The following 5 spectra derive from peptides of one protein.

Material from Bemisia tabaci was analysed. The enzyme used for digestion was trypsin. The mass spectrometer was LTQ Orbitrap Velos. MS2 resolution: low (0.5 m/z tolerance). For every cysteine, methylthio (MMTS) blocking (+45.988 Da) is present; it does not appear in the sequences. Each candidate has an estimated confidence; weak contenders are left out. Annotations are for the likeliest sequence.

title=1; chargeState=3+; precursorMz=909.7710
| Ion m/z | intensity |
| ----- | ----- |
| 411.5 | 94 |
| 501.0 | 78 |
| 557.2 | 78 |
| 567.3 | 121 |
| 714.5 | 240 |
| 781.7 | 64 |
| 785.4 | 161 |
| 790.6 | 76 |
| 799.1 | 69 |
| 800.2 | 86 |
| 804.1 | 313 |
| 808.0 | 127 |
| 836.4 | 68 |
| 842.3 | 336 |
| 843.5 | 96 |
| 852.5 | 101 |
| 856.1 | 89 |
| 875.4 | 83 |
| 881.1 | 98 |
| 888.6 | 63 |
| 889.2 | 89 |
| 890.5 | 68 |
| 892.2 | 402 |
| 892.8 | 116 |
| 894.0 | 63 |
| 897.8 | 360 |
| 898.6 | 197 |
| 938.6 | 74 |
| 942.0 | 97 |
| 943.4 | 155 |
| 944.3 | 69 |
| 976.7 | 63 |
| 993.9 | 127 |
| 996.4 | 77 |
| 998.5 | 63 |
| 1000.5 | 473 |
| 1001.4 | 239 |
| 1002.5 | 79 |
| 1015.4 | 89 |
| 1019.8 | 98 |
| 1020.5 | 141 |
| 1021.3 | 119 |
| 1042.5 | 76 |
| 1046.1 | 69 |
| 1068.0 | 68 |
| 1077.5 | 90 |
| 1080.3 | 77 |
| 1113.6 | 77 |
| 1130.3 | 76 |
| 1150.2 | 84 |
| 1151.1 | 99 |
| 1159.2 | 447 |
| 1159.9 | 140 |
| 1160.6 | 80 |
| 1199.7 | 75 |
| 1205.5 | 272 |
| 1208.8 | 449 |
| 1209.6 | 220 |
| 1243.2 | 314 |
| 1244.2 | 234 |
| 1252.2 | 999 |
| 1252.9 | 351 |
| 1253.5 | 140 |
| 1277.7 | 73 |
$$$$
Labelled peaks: y5 at 567.3 | y6 +F at 714.5 | y7 +A at 785.4 | y8 +G at 842.3 | y10 +GT at 1000.5 | y10^2 at 501.0 | y11 +I at 1113.6 | y17^2 at 938.6 | y18^2 +Y at 1019.8 | y19^2 +D at 1077.5 | y22^2 +SVY at 1252.2 | b8 at 1015.4 | b9 +D at 1130.3 | b13^2 at 808.0 | b15^2 +IG at 892.8 | y9 or b16^2 at 943.4 | b21-H2O^2 or y20-H2O^2 at 1150.2 | y20^2 or b21^2 at 1159.2 | y21^2 or b22^2 at 1208.8 | b10 or y22-H2O^2 at 1243.2 | y10+i at 1001.4
Shortlist: {"SHSVYDYYDILEEIGTGAFGVVHR": 0.99}

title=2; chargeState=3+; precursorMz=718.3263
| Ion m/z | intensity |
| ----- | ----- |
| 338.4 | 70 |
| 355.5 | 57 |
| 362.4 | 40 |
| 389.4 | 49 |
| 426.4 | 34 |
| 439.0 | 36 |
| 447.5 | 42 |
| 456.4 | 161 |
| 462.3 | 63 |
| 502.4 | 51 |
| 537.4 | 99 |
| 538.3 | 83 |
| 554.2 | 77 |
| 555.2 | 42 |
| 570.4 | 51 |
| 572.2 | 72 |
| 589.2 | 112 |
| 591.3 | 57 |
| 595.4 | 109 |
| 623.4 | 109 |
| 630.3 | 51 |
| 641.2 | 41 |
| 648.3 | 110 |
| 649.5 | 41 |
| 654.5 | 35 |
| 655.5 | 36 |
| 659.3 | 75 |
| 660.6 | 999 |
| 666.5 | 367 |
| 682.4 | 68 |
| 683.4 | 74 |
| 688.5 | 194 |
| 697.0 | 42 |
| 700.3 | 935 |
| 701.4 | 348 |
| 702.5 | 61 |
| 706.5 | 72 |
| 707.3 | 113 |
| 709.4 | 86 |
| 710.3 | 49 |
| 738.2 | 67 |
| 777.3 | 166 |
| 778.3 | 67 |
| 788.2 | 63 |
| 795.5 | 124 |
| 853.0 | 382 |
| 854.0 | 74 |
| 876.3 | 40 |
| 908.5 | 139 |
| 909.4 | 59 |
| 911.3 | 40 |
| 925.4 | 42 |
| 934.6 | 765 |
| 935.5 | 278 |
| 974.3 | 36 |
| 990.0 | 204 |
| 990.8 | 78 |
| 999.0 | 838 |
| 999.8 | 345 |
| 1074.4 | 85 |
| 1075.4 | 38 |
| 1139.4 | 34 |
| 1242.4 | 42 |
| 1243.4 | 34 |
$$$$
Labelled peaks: y4 at 630.3 | y7 +GHS at 911.3 | y7^2 at 456.4 | y9^2 +LD at 570.4 | y11^2 +HV at 688.5 | y12^2 +V at 738.2 | y13^2 +D at 795.5 | y14^2 +D at 853.0 | y15^2 +Y at 934.6 | y15^3 at 623.4 | y16^2 +E at 999.0 | y16^3 at 666.5 | b16^2 at 908.5 | b17^3 +Y at 660.6 | y5-NH3 at 700.3 | b17^2 or y16-H2O^2 at 990.0 | y5-NH3+i at 701.4
Shortlist: {"GVEYDDVHVLDGHSYEYR": 0.99}

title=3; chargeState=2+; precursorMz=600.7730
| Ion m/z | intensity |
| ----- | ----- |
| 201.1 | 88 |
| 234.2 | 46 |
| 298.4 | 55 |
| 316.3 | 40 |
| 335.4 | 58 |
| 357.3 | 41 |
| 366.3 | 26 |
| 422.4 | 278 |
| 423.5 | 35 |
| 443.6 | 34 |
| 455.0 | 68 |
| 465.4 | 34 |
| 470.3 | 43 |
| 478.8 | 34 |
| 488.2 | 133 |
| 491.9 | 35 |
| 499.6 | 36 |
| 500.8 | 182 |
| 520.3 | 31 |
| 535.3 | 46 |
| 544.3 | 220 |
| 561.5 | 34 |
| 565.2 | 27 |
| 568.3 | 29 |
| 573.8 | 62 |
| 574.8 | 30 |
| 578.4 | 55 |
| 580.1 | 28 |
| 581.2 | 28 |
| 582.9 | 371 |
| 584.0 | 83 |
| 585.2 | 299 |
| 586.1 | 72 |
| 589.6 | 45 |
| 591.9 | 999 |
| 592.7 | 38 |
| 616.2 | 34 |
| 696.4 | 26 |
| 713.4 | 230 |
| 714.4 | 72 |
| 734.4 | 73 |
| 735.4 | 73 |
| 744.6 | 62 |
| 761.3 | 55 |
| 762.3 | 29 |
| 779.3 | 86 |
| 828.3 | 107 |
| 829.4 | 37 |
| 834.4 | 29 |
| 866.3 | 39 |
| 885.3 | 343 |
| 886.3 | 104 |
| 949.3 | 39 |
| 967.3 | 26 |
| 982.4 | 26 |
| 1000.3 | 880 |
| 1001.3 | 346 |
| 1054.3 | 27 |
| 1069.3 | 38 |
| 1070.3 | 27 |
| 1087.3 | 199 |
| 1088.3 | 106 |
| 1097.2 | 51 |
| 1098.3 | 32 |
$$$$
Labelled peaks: y2 +SK at 234.2 | y5 +YST at 585.2 | y6 +Q at 713.4 | y7 +D at 828.3 | y8 +G at 885.3 | y9 +D at 1000.3 | y9^2 at 500.8 | y10 +S at 1087.3 | y10^2 at 544.3 | b2 +LS at 201.1 | b5 +DGD at 488.2 | b6 +Q at 616.2 | b7 +Y at 779.3 | b8 +S at 866.3 | b9 +T at 967.3 | b10 +S at 1054.3 | y9-H2O at 982.4 | b7-H2O at 761.3 | b9-H2O at 949.3 | parent-H2O^2 at 591.9 | y5+i at 586.1 | y6+i at 714.4 | y7+i at 829.4 | y8+i at 886.3 | y9+i at 1001.3 | y10+i at 1088.3
Shortlist: {"LSDGDQYSTSK": 0.99}

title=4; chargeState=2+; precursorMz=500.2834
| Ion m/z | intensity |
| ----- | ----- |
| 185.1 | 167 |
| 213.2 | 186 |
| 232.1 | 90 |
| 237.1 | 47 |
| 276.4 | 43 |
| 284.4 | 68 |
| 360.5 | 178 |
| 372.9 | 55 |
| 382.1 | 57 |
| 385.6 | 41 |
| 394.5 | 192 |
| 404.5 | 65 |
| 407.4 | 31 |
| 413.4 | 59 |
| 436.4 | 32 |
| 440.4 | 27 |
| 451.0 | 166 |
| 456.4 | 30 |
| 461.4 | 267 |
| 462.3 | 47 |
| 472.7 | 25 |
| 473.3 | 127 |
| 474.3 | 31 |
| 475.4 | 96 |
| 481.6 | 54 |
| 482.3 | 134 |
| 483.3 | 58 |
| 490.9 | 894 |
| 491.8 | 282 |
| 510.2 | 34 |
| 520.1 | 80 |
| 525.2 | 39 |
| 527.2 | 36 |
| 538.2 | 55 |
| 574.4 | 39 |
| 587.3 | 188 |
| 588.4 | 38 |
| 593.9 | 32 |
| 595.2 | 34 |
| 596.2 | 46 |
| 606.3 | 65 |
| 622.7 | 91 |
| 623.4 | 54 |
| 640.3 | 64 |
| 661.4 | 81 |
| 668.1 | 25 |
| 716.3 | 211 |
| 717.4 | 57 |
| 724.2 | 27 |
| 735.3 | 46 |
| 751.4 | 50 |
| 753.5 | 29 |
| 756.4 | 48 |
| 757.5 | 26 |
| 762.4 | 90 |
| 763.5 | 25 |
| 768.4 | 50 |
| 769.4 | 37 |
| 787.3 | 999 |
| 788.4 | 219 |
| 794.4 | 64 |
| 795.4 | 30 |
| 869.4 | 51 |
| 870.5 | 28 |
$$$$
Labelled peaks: y2 +GR at 232.1 | y4 +LQ at 473.3 | y5 +N at 587.3 | y6 +E at 716.3 | y7 +A at 787.3 | y7^2 at 394.5 | y8^2 +L at 451.0 | b2 +VL at 213.2 | b5 +AEN at 527.2 | b6 +L at 640.3 | b7 +Q at 768.4 | b5-NH3 at 510.2 | b7-NH3 at 751.4 | a2 at 185.1 | parent-H2O^2 at 490.9 | y4+i at 474.3 | y5+i at 588.4 | y6+i at 717.4 | y7+i at 788.4
Shortlist: {"VLAENLQGR": 0.99}

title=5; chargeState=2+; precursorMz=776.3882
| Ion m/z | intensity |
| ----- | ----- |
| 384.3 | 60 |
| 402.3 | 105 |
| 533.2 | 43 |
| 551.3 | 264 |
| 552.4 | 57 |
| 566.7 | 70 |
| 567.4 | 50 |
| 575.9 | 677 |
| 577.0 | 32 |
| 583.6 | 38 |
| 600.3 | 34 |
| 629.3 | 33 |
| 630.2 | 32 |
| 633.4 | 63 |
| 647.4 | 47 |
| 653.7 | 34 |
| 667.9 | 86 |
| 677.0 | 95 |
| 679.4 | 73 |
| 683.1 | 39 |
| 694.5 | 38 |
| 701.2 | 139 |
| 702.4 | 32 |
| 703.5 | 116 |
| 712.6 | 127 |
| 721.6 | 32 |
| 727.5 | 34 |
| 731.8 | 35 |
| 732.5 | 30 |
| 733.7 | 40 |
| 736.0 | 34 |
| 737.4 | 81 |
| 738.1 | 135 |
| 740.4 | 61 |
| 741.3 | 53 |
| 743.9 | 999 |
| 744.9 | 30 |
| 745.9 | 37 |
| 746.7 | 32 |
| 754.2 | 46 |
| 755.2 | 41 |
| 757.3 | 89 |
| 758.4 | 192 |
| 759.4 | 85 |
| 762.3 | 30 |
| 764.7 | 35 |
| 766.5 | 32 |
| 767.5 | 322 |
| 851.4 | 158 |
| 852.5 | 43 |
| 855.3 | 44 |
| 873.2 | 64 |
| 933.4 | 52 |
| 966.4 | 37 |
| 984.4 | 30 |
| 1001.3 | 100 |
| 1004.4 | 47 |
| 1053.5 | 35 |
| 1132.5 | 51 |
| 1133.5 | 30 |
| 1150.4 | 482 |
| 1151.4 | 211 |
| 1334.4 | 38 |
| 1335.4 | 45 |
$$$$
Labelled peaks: y5 at 551.3 | y6 +K at 679.4 | y8 +AT at 851.4 | y9 +D at 966.4 | y10 +S at 1053.5 | y11 +P at 1150.4 | y11^2 at 575.9 | y12^2 +D at 633.4 | y13^2 +S at 677.0 | y14^2 +A at 712.6 | b5 at 402.3 | b8 +PSD at 701.2 | b10 +AT at 873.2 | b11 +K at 1001.3 | y5-H2O at 533.2 | y7-H2O at 762.3 | y11-H2O at 1132.5 | b9-H2O at 754.2 | b10-H2O at 855.3 | b11-NH3 at 984.4 | b14^2 or y13-H2O^2 at 667.9 | b15^2 or y14-H2O^2 at 703.5 | parent-H2O^2 at 767.5 | y5+i at 552.4 | b8+i at 702.4 | y8+i at 852.5 | y11+i at 1151.4
Shortlist: {"AGASDPSDATKPHVAK": 0.99}

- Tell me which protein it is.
  non-specific serine/threonine protein kinase (BEMITA_LOCUS13833, A0A9P0AP93).